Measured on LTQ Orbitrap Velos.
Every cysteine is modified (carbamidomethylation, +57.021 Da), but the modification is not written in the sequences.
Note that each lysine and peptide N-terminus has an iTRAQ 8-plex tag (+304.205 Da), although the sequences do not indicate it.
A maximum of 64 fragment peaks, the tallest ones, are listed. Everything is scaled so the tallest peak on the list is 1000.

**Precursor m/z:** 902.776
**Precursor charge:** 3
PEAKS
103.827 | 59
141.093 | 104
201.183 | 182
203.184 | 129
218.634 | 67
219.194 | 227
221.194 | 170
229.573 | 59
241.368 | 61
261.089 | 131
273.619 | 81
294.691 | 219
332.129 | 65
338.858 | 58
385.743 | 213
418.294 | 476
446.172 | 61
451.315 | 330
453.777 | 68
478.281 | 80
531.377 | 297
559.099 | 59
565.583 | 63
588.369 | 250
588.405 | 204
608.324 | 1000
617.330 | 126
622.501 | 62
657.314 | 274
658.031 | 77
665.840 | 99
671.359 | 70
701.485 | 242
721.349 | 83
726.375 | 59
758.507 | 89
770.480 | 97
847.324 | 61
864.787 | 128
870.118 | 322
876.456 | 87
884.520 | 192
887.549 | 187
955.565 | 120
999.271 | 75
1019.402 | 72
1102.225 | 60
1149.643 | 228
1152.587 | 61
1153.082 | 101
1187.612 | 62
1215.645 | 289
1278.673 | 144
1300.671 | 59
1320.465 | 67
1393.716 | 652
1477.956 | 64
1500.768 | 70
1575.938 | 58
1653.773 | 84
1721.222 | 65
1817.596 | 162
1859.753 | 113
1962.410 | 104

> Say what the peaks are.
internal-P[+15.9949]M[+15.9949] at 261.089, y2++ at 294.691, internal-P[+15.9949]M[+15.9949]A at 332.129, y4-H3PO4++ at 385.743, b1 at 418.294, internal-P[+15.9949]M[+15.9949]AN at 446.172, y1 at 451.315, y6-H3PO4++ at 478.281, b2 at 531.377, y2 at 588.369, b3 at 588.405, y8-H3PO4++ at 608.324, y8++ at 657.314, y9-H3PO4++ at 665.840, b4 at 701.485, b5 at 758.507, y4-H3PO4 at 770.480, p-H3PO4+++ at 870.118, y5-H3PO4 at 884.520, b6 at 887.549, y6-H3PO4 at 955.565, b8 at 1149.643, y8-H3PO4 at 1215.645, b9 at 1278.673, b10 at 1393.716, b12 at 1653.773

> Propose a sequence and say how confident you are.
1) LLGLGEFDEDP[+15.9949]M[+15.9949]ANS[+79.9663]LHK (prob. 0.99)

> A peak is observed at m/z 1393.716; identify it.
The peak at m/z 1393.716 is the ion b10, which here means the first 10 residues (LLGLGEFDED), charge 1+.

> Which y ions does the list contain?
y1, y2 and y8.

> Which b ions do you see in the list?
b1, b2, b3, b4, b5, b6, b8, b9, b10 and b12.